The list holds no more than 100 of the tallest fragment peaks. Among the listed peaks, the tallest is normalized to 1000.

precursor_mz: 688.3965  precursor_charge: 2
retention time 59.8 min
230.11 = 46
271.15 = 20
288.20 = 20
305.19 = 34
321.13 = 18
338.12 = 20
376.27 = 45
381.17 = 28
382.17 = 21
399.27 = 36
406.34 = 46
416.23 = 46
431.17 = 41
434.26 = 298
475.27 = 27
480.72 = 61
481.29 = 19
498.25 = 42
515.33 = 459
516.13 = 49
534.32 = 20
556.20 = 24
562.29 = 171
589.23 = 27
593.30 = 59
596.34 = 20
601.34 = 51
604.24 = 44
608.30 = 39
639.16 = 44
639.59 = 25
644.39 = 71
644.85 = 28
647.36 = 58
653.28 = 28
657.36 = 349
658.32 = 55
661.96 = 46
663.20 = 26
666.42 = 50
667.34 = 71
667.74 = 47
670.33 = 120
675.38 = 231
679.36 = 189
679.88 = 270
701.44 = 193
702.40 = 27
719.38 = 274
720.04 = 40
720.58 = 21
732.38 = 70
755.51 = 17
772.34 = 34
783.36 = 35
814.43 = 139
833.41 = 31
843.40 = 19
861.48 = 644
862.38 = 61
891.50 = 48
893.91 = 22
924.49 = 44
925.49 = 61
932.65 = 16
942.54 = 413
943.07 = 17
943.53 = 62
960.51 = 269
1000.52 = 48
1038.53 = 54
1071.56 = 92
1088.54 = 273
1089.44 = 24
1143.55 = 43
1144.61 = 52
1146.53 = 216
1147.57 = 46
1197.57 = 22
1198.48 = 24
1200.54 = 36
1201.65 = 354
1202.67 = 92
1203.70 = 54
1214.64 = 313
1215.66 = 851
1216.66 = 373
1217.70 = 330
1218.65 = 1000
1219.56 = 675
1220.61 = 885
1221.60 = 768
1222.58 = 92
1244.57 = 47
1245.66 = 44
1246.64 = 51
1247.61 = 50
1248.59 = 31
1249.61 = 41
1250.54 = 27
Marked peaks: 288.20 y2+, 416.23 y3+, 515.33 y4+, 644.39 y5+, 701.44 y6+, 814.43 y7+, 942.54 y8+, 434.26 b1+, 562.29 b2+, 675.38 b3+, 732.38 b4+, 861.48 b5+, 960.51 b6+, 1088.54 b7+, 1201.65 b8+, 271.15 y2-NH3+, 498.25 y4-NH3+, 924.49 y8-H2O+, 925.49 y8-NH3+, 657.36 b3-H2O+, 843.40 b5-H2O+, 1071.56 b7-NH3+, 406.34 a1+, 534.32 a2+, 647.36 a3+, 833.41 a5+, 679.36 precursor-H2O++, 702.40 y6+ iso1, 862.38 b5+ iso1, 1089.44 b7+ iso1, 1202.67 b8+ iso1
Candidate peptides:
  [TMTpro]-EQLGEVQLR - 0.99
PTMs: a TMTpro tag on the N-terminus; Elemental formula: C53[13C]7H103N15[15N]2O19; Monoisotopic mass: 1374.7792 Da; Bond coverage: 8 of 8; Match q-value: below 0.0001; Organism: Streptomyces formicae

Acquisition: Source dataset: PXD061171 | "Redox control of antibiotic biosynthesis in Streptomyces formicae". The sample is from Streptomyces formicae. The study examines how the formicamycin biosynthetic gene cluster in Streptomyces formicae is regulated by its pathway-specific regulators, including the redox-sensitive MarR-family repressor ForJ. Whole-cell proteomics compared wild type with a forJ deletion mutant grown on solid medium, using TMT16plex multiplexing with high-pH reversed-phase fractionation. Sample details: material: whole-cell biomass; medium: SFM agar; time: 5 days growth. For digestion, trypsin was used. Instrument: Orbitrap Eclipse; fragmentation: CID. Expect fragment mass errors of up to 0.5 m/z.